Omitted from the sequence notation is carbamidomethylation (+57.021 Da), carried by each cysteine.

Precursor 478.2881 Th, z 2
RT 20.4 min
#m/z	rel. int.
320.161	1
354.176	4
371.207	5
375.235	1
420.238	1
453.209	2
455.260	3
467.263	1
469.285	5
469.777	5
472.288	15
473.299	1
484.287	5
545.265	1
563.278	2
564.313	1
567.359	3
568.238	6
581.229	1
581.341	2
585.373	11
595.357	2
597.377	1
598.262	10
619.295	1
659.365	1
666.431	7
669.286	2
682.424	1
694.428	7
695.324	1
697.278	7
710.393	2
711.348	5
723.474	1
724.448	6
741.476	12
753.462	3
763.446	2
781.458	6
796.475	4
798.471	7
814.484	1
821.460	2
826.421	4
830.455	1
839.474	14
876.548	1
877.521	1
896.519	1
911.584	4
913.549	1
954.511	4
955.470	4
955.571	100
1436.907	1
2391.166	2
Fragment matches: 375.235 y3, 472.288 y4, 585.373 y5, 741.476 y6, 371.207 b3, 484.287 b4, 581.341 b5, 694.428 b6, 781.458 b7, 455.260 y4-NH3, 567.359 y5-H2O, 724.448 y6-NH3, 839.474 y7-NH3, 420.238 y7-NH3(2+), 354.176 b3-NH3, 467.263 b4-NH3, 564.313 b5-NH3, 763.446 b7-H2O, 666.431 a6, 753.462 a7, 469.285 precursor-H2O(2+), 469.777 precursor-NH3(2+), 955.571 precursor
Putative peptide: VDRLPLSR (secure, 99%)
Formula: C41H74N14O12 | Monoisotopic mass: 954.5611 Da | Mass error: +0.6 ppm | Matched intensity: 71% | Bonds covered: 6 of 7 | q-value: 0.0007 | Source protein: Guanine nucleotide-binding protein subunit gamma (EDS130_LOCUS7953, A0A813WVK3) | Measured neutral mass: 954.562 Da

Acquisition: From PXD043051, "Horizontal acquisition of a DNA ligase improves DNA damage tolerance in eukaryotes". The specimen is from Adineta vaga. Conditions of this sample: material: whole animal soluble protein extract. The enzyme used for digestion was trypsin. The instrument was timsTOF Pro.